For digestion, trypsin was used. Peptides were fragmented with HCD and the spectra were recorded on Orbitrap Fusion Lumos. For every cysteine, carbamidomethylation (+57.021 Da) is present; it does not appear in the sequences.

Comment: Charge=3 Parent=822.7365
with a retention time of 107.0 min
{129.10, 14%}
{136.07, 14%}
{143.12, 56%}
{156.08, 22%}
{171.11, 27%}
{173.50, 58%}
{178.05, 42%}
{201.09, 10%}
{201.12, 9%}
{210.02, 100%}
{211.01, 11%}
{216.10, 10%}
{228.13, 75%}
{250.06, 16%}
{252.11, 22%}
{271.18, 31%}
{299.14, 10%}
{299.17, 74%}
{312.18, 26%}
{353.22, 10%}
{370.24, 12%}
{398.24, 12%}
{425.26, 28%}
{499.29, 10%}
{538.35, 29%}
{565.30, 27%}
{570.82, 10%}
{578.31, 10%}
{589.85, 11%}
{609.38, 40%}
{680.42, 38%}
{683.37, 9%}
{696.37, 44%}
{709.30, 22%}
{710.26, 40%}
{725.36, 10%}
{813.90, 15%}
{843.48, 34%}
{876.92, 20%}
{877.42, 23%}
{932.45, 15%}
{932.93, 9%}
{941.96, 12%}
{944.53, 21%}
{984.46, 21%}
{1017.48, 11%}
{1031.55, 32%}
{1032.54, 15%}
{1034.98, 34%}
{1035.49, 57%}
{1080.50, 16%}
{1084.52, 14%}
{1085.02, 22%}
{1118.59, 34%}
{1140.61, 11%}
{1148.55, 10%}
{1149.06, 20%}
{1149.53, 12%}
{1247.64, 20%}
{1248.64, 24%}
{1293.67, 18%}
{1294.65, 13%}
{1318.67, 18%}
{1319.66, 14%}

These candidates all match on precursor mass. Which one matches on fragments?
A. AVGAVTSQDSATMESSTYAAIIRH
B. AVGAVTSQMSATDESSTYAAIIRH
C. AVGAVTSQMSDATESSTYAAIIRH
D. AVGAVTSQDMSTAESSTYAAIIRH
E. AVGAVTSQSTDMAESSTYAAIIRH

Option E. b and y ion matches: 21 for A, 22 for B, 22 for C, 22 for D and 24 for E.

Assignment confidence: 0.99
Peak annotations:
228.13,b3+
299.17,b4+
1035.49,y19++ 13C
143.12,a2+
696.37,b8-H2O+
609.38,y5+
680.42,y6+
1034.98,y19++
843.48,y7+
1118.59,y10+
1031.55,y9+
271.18,a4+
538.35,y4+
425.26,y3+
171.11,b2+
312.18,y2+
1248.64,y11+ 13C
877.42,y16++ 13C
156.08,y1+
1085.02,y20++ 13C
944.53,y8+
984.46,y18++
1149.06,y22++ 13C
1247.64,y11+
876.92,y16++
1318.67,y12+
136.07,imm Y
1084.52,y20++
370.24,a5+
398.24,b5+
1017.48,b11+
216.10,int SQ
499.29,b6+
725.36,y13++
1148.55,y22++
201.09,int AE
201.12,int VT